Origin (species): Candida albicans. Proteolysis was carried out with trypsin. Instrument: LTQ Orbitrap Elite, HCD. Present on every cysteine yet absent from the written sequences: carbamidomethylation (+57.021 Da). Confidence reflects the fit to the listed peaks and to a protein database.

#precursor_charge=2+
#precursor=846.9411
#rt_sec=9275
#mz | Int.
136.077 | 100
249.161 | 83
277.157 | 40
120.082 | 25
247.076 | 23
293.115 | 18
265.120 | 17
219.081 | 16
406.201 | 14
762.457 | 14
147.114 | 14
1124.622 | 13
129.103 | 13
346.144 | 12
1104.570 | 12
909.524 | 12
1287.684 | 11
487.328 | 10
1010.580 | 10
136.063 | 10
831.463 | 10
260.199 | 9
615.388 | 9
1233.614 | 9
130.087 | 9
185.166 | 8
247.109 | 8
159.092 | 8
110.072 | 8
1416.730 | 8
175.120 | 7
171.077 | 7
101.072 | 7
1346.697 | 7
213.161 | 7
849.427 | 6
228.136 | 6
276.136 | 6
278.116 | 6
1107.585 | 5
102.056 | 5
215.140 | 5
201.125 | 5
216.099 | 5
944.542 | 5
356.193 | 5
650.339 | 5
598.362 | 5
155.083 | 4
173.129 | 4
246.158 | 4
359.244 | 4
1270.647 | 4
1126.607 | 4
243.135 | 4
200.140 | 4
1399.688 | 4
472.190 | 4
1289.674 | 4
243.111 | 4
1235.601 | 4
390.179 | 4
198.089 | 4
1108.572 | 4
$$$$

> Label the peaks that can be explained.
147.11 [y1], 260.20 [y2], 487.33 [y4], 615.39 [y5], 762.46 [y6], 909.52 [y7], 1010.58 [y8], 1124.62 [y9], 1287.68 [y10], 1416.73 [y11], 277.16 [b2], 406.20 [b3], 129.10 [y1-H2O], 130.09 [y1-NH3], 598.36 [y5-NH3], 1107.59 [y9-NH3], 1270.65 [y10-NH3], 249.16 [a2], 198.09 [NT-H2O internal], 200.14 [NL-CO internal], 216.10 [NT internal], 228.14 [NL internal], 243.11 [QN internal], 265.12 [YE-CO internal], 276.14 [FQ internal], 278.12 [YN internal], 293.12 [YE internal], 390.18 [FQN internal], 101.07 [imm(Q)], 102.06 [imm(E)], 120.08 [imm(F)], 136.08 [imm(Y)]

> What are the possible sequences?
LYEYNTFFQNLLK [almost certain]

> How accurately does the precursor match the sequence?
The m/z should be 846.9352 in theory, so the error is +6.9 ppm.

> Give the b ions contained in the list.
b2 and b3.

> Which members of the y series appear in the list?
y1, y2, y4, y5, y6, y7, y8, y9, y10 and y11.

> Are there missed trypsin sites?
No missed sites.